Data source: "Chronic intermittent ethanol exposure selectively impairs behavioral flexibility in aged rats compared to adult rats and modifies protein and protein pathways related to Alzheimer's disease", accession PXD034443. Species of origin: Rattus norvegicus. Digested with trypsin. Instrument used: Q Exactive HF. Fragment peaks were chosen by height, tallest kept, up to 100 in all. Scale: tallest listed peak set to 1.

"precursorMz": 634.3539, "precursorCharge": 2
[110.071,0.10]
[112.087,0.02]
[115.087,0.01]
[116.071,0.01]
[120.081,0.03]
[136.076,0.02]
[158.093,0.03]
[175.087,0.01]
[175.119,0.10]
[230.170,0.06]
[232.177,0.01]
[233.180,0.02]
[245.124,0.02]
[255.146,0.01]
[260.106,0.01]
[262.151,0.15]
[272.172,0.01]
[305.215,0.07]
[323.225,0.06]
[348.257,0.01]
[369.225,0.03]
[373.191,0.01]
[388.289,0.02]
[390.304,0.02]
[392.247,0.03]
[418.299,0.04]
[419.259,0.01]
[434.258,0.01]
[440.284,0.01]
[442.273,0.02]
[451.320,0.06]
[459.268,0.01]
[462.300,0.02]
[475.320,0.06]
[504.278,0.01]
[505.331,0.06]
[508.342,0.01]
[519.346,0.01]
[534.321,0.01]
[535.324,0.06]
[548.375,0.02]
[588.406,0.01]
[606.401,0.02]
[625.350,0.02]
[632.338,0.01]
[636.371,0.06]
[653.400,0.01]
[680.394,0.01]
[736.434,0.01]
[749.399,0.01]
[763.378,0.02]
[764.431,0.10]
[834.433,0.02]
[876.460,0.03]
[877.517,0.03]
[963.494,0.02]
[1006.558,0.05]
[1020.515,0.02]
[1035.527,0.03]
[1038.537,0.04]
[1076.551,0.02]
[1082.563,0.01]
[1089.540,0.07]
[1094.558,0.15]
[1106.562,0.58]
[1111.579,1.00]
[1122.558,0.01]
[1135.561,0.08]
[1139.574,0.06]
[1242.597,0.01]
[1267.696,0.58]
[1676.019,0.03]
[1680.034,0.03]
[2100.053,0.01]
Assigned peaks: {"112.087": "R-17 immonium", "158.093": "y1-17", "175.119": "y1", "245.124": "y2-17", "262.151": "y2", "305.215": "whole tag", "373.191": "y6-18^2", "392.247": "b1", "504.278": "y4", "505.331": "b2", "625.350": "parent-18^2", "632.338": "y5", "636.371": "b3", "736.434": "a4", "763.378": "y6", "764.431": "b4", "876.460": "y7", "877.517": "b5", "1006.558": "b6", "1267.696": "parent"}
Candidate: (+304.21)-SLMQLESR
How sure: 0.99
Modified residues: a TMTpro tag on the N-terminus
Monoisotopic mass: 1266.6927 Da
Cleavages seen: 7 of 7
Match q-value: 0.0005
Taxon: Rattus norvegicus
Order taken from the database: none